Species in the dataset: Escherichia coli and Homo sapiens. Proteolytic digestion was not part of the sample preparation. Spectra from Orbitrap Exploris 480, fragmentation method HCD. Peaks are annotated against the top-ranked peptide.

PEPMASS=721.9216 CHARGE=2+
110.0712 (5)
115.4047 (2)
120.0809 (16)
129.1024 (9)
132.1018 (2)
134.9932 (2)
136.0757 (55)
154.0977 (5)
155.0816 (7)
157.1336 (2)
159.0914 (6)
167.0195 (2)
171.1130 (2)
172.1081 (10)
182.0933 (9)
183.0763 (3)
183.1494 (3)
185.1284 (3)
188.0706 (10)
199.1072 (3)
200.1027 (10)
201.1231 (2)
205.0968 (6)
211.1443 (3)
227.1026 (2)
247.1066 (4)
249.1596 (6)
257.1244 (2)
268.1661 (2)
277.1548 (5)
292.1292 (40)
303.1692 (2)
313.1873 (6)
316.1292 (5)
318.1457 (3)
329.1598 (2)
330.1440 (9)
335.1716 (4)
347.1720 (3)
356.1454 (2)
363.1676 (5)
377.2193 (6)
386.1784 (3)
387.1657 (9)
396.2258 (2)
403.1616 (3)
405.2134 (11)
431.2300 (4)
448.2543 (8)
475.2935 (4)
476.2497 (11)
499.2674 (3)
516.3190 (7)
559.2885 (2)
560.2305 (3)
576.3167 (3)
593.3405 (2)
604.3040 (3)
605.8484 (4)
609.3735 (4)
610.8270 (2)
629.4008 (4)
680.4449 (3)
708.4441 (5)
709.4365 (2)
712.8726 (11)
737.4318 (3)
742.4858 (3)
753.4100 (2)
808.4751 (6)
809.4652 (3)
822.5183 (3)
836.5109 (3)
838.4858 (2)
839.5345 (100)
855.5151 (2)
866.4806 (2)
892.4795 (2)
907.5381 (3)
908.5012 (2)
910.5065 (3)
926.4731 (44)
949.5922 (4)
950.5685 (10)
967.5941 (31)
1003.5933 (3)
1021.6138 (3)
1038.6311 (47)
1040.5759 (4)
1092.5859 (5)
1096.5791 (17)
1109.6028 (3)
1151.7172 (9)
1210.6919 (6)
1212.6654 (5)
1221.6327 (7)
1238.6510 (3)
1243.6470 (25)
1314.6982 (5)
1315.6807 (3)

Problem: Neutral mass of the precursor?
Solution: The m/z less the proton mass (1.00728), all multiplied by 2, is 1441.829 Da.

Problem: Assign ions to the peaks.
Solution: 132.1018 (y(1)) | 516.3190 (y(4)) | 629.4008 (y(5)) | 742.4858 (y(6)) | 839.5345 (y(7)) | 967.5941 (y(8)) | 1038.6311 (y(9)) | 1151.7172 (y(10)) | 292.1292 (b(3)) | 405.2134 (b(4)) | 476.2497 (b(5)) | 604.3040 (b(6)) | 1212.6654 (b(11)) | 822.5183 (y(7)-NH3) | 949.5922 (y(8)-H2O) | 950.5685 (y(8)-NH3) | 475.2935 (y(8)-H2O²⁺) | 1021.6138 (y(9)-NH3) | 910.5065 (b(9)-NH3) | 377.2193 (a(4)) | 448.2543 (a(5)) | 576.3167 (a(6)) | 157.1336 (LA-CO internal) | 172.1081 (AQ-CO internal) | 183.1494 (PL-CO internal) | 185.1284 (LA internal) | 200.1027 (AQ internal) | 211.1443 (PL internal) | 249.1596 (YL-CO internal) | 277.1548 (YL internal) | 313.1873 (LAQ internal) | 609.3735 (PLLRE internal) | 708.4441 (PLLREV internal) | 136.0757 (Imm-Y)

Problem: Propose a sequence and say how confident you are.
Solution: {"GAYLAQPLLREVL": "99%"}

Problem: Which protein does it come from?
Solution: Proteasome subunit beta type-4 (PSMB4, P28070, Homo sapiens), residues 187 to 199.

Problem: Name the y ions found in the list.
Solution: y1, y4, y5, y6, y7, y8, y9 and y10.

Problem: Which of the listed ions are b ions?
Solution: b3, b4, b5, b6 and b11.